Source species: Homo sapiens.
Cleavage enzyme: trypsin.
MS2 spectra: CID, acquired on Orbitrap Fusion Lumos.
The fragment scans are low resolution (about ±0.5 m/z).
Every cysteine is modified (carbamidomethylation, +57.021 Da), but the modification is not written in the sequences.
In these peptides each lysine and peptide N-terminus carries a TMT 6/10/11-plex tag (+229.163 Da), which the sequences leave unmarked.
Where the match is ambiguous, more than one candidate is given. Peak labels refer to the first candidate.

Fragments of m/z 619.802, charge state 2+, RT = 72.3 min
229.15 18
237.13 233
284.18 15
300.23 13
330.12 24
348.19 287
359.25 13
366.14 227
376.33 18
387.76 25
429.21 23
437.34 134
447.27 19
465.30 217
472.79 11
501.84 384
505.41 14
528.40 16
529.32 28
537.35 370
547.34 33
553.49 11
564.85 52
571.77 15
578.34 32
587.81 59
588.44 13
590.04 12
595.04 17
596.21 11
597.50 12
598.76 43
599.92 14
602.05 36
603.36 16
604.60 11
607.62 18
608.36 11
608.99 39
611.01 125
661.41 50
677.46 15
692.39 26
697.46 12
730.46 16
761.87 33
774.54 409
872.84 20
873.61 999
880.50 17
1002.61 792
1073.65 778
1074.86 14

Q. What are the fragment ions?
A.
y2 237.13
y3 366.14
y4 465.30
y5 578.34
y6 692.39
b3 547.34
b4 661.41
b5 774.54
b6 873.61
b7 1002.61
b8 1073.65
y3-H2O 348.19
b3-H2O 529.32
precursor-H2O²⁺ 611.01

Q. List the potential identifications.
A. EGMNIVEAM(+15.99)
Confidence: almost certain, 99%

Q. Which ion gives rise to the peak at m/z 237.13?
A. m/z 237.13, ion y2, the last 2 residues (AM), charge 1+.

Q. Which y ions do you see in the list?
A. y2, y3, y4, y5 and y6.

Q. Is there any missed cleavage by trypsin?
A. No missed sites.